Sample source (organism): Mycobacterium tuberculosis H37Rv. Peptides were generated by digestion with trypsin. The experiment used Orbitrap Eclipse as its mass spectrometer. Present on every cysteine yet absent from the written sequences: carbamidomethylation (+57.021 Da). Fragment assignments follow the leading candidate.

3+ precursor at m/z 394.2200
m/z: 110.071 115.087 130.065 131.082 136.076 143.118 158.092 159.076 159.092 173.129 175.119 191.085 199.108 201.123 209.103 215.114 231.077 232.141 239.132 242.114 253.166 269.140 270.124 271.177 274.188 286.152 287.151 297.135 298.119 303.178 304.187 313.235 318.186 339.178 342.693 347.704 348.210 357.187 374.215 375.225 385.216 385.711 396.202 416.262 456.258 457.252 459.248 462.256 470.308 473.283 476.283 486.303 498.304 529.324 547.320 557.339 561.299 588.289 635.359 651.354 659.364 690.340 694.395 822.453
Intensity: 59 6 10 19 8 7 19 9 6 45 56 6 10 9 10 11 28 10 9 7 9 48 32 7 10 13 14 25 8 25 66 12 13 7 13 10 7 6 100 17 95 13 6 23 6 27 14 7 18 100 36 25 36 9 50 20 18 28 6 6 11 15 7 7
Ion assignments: 175.119 is y1 | 486.303 is y4 | 557.339 is y5 | 694.395 is y6 | 347.704 is y6 2+ | 822.453 is y8 | 462.256 is y9 2+ | 159.076 is b2 | 158.092 is y1-NH3 | 374.215 is y7-H2O 2+ | 131.082 is a2 | 110.071 is Imm-H
Ranked matches:
1. SAVTGAHAPLTR (prob. 99%)
Chemical formula: C50H85N17O16
Calculated monoisotopic mass: 1179.6360 Da
Precursor mass error: +1.8 ppm
Explained intensity: 25%
Protein: Possible conserved transmembrane protein (Rv3694c, O69662)
Location: 71-82
Observed mass: 1179.638 Da
Residues whose order the peaks leave open: S1-A2, G5-A6, P9-T11
Apparently also in the isolation window: LRDIHATSIR (3+, m/z 394.56): 385.216 is b3 | 476.283 is y4 | 498.304 is b4 | 547.320 is y5 | 635.359 is b5